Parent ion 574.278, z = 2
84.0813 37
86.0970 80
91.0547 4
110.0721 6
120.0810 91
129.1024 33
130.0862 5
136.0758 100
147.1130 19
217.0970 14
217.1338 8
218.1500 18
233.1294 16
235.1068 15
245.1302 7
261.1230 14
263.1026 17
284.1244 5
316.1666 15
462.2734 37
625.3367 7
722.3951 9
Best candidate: FDYPYPFAK (confidence 0.99)
Mods: none | Monoisotopic mass: 1146.5386 Da | Matched intensity: 80% | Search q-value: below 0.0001 | Residues the ladder does not order: F1-D2, P6-F7
Peak assignments: 136.0758 -> immonium Y; 120.0810 -> immonium F; 84.0813 -> immonium K-NH3; 462.2734 -> y4; 129.1024 -> y1-H2O; 147.1130 -> y1; 218.1500 -> y2; 263.1026 -> b2; 233.1294 -> int. YP-CO; 316.1666 -> int. PFA; 235.1068 -> a2; 261.1230 -> int. YP; 722.3951 -> y6; 217.1338 -> int. PF-CO; 625.3367 -> y5; 245.1302 -> int. PF; 130.0862 -> y1-NH3

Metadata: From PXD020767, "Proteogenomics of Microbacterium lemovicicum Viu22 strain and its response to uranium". The sample was obtained from Microbacterium sp. LEw-1055. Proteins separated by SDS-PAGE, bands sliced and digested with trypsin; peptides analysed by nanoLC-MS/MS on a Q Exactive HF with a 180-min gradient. Recorded for this sample: strain: Viu22. The digest was prepared with trypsin. Tandem mass spectra were obtained on Q Exactive HF.